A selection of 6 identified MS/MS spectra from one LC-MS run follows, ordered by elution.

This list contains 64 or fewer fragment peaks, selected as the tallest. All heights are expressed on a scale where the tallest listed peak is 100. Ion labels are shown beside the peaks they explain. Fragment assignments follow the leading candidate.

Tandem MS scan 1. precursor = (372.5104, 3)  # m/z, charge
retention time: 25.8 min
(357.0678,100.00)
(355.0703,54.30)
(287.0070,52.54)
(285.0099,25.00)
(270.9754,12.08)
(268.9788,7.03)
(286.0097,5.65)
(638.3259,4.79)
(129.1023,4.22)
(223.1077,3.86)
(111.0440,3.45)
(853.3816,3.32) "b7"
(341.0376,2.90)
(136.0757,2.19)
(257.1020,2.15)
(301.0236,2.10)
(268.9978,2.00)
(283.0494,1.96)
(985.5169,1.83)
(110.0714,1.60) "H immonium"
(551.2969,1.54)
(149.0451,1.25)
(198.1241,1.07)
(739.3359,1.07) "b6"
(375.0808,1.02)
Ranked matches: {"KQSEEHNML": 0.90}
Theoretical neutral mass: 1114.5077 Da; Share of listed intensity explained: 2%; Backbone bonds with an ion: 2 of 8; Measured neutral mass: 1114.509 Da; Order not shown by the fragments: K1-H6, M8-L9

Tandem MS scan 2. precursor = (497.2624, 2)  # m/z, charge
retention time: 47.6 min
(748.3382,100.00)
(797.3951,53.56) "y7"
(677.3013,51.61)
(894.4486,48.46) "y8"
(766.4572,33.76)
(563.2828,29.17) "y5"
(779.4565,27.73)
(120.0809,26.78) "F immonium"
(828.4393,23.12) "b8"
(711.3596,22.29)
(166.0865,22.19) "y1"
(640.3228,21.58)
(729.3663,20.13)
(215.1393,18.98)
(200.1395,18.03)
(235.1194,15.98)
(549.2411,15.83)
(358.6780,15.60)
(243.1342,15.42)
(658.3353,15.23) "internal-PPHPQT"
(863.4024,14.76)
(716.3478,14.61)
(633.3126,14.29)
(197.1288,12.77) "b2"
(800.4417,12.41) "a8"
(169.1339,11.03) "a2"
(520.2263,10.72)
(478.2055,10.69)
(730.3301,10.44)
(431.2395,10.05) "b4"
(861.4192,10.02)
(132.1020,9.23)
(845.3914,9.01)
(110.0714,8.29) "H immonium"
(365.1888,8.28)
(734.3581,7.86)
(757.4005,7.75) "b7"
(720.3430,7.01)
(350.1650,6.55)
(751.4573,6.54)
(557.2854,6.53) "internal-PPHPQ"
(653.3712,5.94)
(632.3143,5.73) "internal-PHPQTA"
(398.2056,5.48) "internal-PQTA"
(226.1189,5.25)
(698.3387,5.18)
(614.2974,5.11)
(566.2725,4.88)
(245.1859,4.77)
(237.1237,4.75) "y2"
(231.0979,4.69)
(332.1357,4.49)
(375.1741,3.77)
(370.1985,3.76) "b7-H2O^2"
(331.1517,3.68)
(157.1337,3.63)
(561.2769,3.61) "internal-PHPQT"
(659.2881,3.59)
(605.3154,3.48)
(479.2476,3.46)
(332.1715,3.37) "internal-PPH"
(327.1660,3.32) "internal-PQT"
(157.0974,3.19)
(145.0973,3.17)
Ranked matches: {"VPPHPQTAF": 0.99}
Theoretical neutral mass: 992.5080 Da; Share of listed intensity explained: 35%; Backbone bonds with an ion: 5 of 8; Measured neutral mass: 992.510 Da; Order not shown by the fragments: P3-H4, P5-T7

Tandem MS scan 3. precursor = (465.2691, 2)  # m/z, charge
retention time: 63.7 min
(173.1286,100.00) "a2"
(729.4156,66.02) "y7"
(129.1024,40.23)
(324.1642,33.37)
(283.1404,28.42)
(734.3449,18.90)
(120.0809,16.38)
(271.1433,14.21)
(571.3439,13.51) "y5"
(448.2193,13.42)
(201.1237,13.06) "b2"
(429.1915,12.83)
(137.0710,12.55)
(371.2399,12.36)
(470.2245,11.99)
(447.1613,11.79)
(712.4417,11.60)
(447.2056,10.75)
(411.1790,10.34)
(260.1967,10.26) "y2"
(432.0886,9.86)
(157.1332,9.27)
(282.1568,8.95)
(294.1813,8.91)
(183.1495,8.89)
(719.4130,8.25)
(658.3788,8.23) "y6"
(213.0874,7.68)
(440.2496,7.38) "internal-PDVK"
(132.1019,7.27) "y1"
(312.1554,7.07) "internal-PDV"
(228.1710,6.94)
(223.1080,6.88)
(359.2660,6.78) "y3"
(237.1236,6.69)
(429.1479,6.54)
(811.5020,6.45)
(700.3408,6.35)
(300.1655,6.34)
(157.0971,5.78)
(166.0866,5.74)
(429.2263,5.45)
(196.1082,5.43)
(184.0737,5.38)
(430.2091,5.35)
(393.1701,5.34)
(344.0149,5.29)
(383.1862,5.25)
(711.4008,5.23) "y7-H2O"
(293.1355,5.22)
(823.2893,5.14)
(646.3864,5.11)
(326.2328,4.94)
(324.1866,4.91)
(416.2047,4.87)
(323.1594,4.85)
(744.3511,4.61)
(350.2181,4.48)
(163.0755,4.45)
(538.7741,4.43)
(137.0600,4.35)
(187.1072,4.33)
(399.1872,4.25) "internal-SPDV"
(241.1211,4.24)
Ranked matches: {"SIASPDVKL": 0.99}
Theoretical neutral mass: 928.5229 Da; Share of listed intensity explained: 34%; Backbone bonds with an ion: 6 of 8; Measured neutral mass: 928.524 Da; Order not shown by the fragments: S1-I2, P5-D6

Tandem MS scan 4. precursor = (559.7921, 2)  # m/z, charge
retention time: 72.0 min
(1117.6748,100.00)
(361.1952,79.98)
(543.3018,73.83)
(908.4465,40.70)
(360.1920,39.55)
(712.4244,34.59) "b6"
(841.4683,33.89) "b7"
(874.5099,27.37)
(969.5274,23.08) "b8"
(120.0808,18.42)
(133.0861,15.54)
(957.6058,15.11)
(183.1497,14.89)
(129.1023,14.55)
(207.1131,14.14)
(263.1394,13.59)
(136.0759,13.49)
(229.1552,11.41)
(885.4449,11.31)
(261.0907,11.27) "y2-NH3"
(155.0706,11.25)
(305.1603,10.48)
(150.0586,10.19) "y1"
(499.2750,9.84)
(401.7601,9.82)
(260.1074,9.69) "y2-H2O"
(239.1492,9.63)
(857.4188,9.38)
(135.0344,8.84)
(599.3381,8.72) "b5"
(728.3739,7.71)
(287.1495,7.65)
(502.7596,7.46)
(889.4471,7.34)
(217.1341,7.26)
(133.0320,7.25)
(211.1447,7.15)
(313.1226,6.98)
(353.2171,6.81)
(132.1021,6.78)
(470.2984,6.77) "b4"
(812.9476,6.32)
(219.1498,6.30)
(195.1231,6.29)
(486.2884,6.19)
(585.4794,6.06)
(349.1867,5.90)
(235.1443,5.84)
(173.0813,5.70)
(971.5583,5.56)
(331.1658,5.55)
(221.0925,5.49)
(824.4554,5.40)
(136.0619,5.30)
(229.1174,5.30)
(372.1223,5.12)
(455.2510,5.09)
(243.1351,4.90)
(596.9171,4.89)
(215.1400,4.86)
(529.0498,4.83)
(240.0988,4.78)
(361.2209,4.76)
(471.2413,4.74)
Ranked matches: {"KLVEEIEQM": 0.90}
Theoretical neutral mass: 1117.5689 Da; Share of listed intensity explained: 15%; Backbone bonds with an ion: 5 of 8; Measured neutral mass: 1117.570 Da; Order not shown by the fragments: K1-E4

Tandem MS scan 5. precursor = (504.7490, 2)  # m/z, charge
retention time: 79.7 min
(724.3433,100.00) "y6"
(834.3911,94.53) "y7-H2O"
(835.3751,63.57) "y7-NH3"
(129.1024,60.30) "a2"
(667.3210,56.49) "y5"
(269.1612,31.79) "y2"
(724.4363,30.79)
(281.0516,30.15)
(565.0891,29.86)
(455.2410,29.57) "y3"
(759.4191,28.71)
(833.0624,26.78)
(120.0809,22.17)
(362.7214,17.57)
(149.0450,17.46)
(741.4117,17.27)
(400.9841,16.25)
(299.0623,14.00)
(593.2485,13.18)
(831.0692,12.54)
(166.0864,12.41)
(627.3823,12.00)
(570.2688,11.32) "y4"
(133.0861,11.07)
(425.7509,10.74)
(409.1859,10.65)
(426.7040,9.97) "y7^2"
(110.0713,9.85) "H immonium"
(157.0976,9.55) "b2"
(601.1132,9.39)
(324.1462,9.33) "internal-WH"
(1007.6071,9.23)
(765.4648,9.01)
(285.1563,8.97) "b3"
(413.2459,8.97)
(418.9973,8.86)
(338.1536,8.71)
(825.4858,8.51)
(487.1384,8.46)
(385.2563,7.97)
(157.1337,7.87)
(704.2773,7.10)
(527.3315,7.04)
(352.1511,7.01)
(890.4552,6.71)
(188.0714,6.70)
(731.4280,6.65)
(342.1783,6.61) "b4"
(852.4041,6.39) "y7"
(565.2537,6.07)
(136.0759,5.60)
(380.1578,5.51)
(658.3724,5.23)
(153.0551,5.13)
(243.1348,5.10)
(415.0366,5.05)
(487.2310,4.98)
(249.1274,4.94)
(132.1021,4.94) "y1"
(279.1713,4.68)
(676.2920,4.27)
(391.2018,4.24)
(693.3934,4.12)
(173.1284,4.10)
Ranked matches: {"GVQGPDWHL": 0.99}
Theoretical neutral mass: 1007.4825 Da; Share of listed intensity explained: 49%; Backbone bonds with an ion: 7 of 8; Measured neutral mass: 1007.483 Da; Order not shown by the fragments: G1-V2

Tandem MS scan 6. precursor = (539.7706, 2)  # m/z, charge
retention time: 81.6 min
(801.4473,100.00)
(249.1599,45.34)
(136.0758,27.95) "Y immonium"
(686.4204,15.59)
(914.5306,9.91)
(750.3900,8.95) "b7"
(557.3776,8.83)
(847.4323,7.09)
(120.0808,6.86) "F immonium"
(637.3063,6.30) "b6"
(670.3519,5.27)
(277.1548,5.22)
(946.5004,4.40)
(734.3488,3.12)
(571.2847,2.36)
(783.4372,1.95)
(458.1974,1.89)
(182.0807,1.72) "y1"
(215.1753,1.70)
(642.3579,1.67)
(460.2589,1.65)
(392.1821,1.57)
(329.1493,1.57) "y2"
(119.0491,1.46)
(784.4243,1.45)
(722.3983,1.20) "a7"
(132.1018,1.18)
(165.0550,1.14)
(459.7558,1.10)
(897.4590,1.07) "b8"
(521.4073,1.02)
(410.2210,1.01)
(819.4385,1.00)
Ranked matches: {"HNLSANLFY": 0.90}
Theoretical neutral mass: 1077.5243 Da; Share of listed intensity explained: 20%; Backbone bonds with an ion: 3 of 8; Measured neutral mass: 1077.527 Da; Order not shown by the fragments: H1-N6
Probably co-isolated: YIDEGRLVL (2+, m/z 539.30): y1 132.1018, b2 277.1548, b3 392.1821, y5 557.3776, y6 686.4204, b6 734.3488, y7 801.4473, b7 847.4323, y8 914.5306, b8 946.5004

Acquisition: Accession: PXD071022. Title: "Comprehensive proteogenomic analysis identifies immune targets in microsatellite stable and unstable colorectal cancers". organism=Homo sapiens. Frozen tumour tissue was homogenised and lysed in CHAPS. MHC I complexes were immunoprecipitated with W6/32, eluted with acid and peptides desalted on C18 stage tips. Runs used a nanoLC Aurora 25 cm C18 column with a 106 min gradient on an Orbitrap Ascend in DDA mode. Conditions of this sample: material: primary tumor tissue (colon); clinical group: mucinous adenocarcinoma; extract: HLA class I peptides (W6/32 immunoprecipitation). There was no protease digestion in this experiment. The instrument was Orbitrap Ascend.